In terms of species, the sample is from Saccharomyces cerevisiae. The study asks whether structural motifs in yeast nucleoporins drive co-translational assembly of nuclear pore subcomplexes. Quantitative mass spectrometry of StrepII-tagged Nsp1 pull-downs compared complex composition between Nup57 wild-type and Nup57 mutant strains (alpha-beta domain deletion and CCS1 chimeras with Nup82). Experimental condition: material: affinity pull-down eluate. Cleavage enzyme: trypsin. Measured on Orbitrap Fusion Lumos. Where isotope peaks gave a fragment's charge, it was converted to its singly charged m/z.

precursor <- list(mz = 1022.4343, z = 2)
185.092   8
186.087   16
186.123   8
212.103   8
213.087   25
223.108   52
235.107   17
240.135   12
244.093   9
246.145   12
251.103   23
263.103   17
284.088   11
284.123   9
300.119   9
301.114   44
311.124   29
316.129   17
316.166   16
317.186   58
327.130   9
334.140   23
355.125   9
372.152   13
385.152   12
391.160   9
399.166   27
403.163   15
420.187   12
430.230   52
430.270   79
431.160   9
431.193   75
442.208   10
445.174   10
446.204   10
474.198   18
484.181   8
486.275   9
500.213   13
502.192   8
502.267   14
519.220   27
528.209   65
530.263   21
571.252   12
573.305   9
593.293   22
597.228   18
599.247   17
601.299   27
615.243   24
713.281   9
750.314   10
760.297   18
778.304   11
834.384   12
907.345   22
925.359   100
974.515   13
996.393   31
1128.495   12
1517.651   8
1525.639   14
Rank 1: GQDFAPAFDVAPDWESYE, near certain
Mods: none | Chemical formula: C94H122N20O32 | Calculated monoisotopic mass: 2042.8534 Da | Bond coverage: 9 of 17
Labelled peaks:
185.092   8 "?"
186.087   16 "b(2)"
186.123   8 "?"
212.103   8 "?"
213.087   25 "?"
223.108   52 "?"
235.107   17 "?"
240.135   12 "int(APA)"
244.093   9 "?"
246.145   12 "?"
251.103   23 "?"
263.103   17 "?"
284.088   11 "b(3)-NH3"
284.123   9 "int(APD)"
300.119   9 "?"
301.114   44 "b(3)"
311.124   29 "y(2)"
316.129   17 "?"
316.166   16 "int(FAP)"
317.186   58 "?"
327.130   9 "?"
334.140   23 "int(DFA)"
355.125   9 "?"
372.152   13 "?"
385.152   12 "int(WES-H2O)"
391.160   9 "int(QDF)"
399.166   27 "int(PDW)"
403.163   15 "int(WES)"
420.187   12 "?"
430.230   52 "?"
430.270   79 "?"
431.160   9 "b(4)-NH3"
431.193   75 "int(DFAP)"
442.208   10 "?"
445.174   10 "?"
446.204   10 "?"
474.198   18 "?"
484.181   8 "?"
486.275   9 "?"
500.213   13 "?"
502.192   8 "b(5)-NH3"
502.267   14 "?"
519.220   27 "b(5)"
528.209   65 "int(PDWE)"
530.263   21 "int(PAFDV)"
571.252   12 "?"
573.305   9 "?"
593.293   22 "?"
597.228   18 "?"
599.247   17 "b(6)-NH3"
601.299   27 "int(PAFDVA)"
615.243   24 "int(PDWES)"
713.281   9 "y(5)"
750.314   10 "?"
760.297   18 "?"
778.304   11 "int(PDWESY)"
834.384   12 "b(8)"
907.345   22 "y(7)-H2O"
925.359   100 "y(7)"
974.515   13 "?"
996.393   31 "y(8)"
1128.495   12 "?"
1517.651   8 "b(14)"
1525.639   14 "y(13)"